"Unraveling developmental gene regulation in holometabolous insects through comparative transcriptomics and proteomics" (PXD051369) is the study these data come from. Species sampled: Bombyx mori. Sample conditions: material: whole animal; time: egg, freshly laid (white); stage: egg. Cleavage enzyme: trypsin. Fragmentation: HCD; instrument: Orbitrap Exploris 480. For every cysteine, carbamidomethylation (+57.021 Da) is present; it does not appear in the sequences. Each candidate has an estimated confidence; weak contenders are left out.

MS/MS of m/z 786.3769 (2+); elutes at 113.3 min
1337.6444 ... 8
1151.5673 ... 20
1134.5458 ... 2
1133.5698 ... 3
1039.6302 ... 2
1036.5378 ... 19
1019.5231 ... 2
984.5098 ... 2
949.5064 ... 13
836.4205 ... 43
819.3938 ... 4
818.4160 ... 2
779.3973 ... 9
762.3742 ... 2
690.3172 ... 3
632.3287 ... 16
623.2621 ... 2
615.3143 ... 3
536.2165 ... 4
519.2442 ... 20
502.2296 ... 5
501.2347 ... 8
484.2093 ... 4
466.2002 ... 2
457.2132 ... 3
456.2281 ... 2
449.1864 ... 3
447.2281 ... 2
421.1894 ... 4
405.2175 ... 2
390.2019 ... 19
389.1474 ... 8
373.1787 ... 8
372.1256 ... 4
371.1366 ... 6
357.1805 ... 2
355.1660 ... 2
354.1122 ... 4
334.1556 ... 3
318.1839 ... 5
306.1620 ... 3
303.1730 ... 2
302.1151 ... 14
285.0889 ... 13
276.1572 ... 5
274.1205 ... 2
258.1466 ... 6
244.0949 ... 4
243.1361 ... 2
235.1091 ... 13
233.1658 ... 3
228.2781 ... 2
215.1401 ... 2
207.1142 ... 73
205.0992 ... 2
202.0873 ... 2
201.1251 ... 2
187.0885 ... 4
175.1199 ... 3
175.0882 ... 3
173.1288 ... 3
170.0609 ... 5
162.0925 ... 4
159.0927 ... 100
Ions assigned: y2 at 276.1572 | y3 at 390.2019 | y4 at 519.2442 | y5 at 632.3287 | y6 at 779.3973 | y7 at 836.4205 | y8 at 949.5064 | y9 at 1036.5378 | y10 at 1151.5673 | y11 at 1337.6444 | b2 at 235.1091 | b3 at 421.1894 | b4 at 536.2165 | y2-H2O at 258.1466 | y4-H2O at 501.2347 | y6-NH3 at 762.3742 | y7-H2O at 818.4160 | y7-NH3 at 819.3938 | y10-NH3 at 1134.5458 | a2 at 207.1142 | int(SL-CO) at 173.1288 | int(SL) at 201.1251 | int(GF) at 205.0992 | int(IE-CO) at 215.1401 | int(IE) at 243.1361 | int(EN) at 244.0949 | int(WD-CO) at 274.1205 | int(WD) at 302.1151 | int(FW-CO) at 306.1620 | int(LGF) at 318.1839 | int(FW) at 334.1556 | int(IEN) at 357.1805 | int(WDS-H2O) at 371.1366 | int(WDS) at 389.1474 | int(SLGF) at 405.2175 | int(GFIE) at 447.2281 | int(FWD) at 449.1864 | int(WDSL) at 502.2296 | imm W at 159.0927
What it could be: {"SFWDSLGFIENEK": "99%"}
Mods: none; Calculated monoisotopic mass: 1570.7304 Da; Matched intensity: 84%; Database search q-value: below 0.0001; Protein match: Carboxylic ester hydrolase (Bmcce-7, E1CGA6); Position in protein: 537-549; Taxon: Bombyx mori; Observed mass: 1570.739 Da; Order not fixed by the main ion series: S1-F2, E12-K13